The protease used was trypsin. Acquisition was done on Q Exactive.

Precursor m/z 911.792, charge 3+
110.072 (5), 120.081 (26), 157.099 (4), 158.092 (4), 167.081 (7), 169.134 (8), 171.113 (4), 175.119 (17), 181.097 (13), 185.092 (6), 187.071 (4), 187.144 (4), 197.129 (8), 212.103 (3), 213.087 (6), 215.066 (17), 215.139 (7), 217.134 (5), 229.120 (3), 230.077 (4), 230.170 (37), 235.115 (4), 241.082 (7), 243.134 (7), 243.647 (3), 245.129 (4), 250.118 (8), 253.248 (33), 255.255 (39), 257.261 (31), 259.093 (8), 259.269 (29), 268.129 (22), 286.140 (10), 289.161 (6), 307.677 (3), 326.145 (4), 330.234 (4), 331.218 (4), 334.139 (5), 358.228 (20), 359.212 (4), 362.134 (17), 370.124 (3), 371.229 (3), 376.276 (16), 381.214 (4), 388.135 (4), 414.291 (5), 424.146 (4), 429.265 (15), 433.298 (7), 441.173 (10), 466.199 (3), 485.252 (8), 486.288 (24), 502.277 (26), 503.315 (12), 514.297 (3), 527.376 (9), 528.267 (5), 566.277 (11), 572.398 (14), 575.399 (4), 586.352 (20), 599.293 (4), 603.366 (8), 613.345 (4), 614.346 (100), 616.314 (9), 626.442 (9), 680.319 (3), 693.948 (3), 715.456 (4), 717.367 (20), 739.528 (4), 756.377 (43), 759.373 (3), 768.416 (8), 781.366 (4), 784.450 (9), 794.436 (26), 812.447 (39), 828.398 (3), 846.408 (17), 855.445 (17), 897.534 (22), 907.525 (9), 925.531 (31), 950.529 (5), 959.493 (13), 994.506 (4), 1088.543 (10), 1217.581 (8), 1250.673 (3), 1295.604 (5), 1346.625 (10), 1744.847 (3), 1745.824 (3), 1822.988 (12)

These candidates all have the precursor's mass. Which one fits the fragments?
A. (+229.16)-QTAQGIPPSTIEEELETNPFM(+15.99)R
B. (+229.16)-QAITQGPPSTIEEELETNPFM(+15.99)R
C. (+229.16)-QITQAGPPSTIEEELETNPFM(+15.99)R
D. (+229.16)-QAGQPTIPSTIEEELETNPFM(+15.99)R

Choice D ((+229.16)-QAGQPTIPSTIEEELETNPFM(+15.99)R).

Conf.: 0.99
Interpreted peaks:
- 120.081: imm. F
- 158.092: y1-NH3
- 175.119: y1
- 230.170: tag ion
- 235.115: y3(2+)
- 268.129: int(PST-H2O)
- 286.140: int(PST)
- 330.234: a1
- 358.228: b1
- 370.124: int(EEE-H2O)
- 388.135: int(EEE)
- 429.265: b2
- 486.288: b3
- 502.277: y4-CH4SO
- 528.267: int(PSTIE)
- 566.277: y4
- 586.352: a4
- 614.346: b4
- 680.319: y5
- 717.367: y6-CH4SO
- 781.366: y6
- 784.450: a6
- 794.436: b6-H2O
- 812.447: b6
- 846.408: y7-CH4SO
- 897.534: a7
- 907.525: b7-H2O
- 925.531: b7
- 959.493: y8-CH4SO
- 1088.543: y9-CH4SO
- 1217.581: y10-CH4SO
- 1346.625: y11-CH4SO
- 1744.847: y15-CH4SO